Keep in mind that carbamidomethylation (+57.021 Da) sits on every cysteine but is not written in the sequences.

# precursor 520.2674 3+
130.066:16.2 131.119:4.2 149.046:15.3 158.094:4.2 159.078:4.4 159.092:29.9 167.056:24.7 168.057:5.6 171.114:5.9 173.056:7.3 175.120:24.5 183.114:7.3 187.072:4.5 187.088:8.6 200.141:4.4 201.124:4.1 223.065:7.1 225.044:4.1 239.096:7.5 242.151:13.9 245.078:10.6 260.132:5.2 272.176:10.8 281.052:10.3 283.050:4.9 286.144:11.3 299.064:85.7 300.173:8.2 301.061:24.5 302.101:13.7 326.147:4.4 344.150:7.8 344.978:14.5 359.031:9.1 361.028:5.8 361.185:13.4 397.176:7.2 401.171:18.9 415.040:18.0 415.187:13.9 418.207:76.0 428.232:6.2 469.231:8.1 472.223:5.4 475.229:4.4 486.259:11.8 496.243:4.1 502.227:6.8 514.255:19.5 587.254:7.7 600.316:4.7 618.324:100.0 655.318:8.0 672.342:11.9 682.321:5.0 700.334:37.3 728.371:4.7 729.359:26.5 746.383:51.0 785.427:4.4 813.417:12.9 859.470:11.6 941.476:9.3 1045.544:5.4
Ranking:
#1 LGDEVWLQVTGGER (prob. 99%)
Modifications: none; Error: +1.1 ppm; Source protein: Complement C1q and tumor necrosis factor-related protein 9A (C1QTNF9, P0C862); Observed mass: 1557.780 Da
Identified fragments:
158.09,y1-NH3
159.08,internal-TG
159.09,imm W
171.11,b2
173.06,internal-GD
175.12,y1
183.11,internal-VT-H2O
187.07,internal-GE
201.12,internal-VT
242.15,internal-LQ
245.08,internal-DE
260.13,y5++
272.18,internal-WL-CO
286.14,b3
300.17,internal-WL
302.10,internal-GDE
344.15,internal-DEV
361.19,y3
397.18,b4-H2O
401.17,internal-GDEV
415.19,b4
418.21,y4
428.23,internal-WLQ
486.26,a5
496.24,b5-H2O
502.23,y5-NH3
514.26,b5
600.32,y6-H2O
618.32,y6
672.34,a6
682.32,b6-H2O
700.33,b6
728.37,y7-H2O
729.36,y7-NH3
746.38,y7
785.43,a7
813.42,b7
859.47,y8
941.48,b8
1045.54,y9

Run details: Source species: Homo sapiens. The digestion used trypsin. MS2 fragmentation method: HCD.